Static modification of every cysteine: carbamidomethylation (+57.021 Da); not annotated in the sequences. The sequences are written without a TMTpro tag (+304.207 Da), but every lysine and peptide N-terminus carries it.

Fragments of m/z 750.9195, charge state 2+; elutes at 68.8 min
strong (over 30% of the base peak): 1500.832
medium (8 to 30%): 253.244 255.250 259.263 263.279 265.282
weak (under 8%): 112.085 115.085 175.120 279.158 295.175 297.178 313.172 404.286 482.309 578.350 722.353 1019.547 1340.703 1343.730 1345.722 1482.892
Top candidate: VSSPQSEPLPR (high, 90%)
Chemical formula: C59[13C]7H110N16[15N]2O21
Monoisotopic mass: 1499.8268 Da
Cleavages seen: 4 of 10
Precursor neutral mass: 1499.824 Da
Residues the ladder does not order: P4-E7, P8-P10
Explained peaks: 175.120 = y1, 297.178 = y5-H2O^2+, 404.286 = b1, 482.309 = y4, 578.350 = b3, 1019.547 = b7

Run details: Sample organism: Cricetulus griseus. Recorded for this sample: run type: fraction series; strain: CHO-K1 GS; material: cells; extract: tryptic peptides, high pH reversed-phase fraction; fraction: fraction 2. Proteolysis was carried out with trypsin. Data acquired on timsTOF Pro.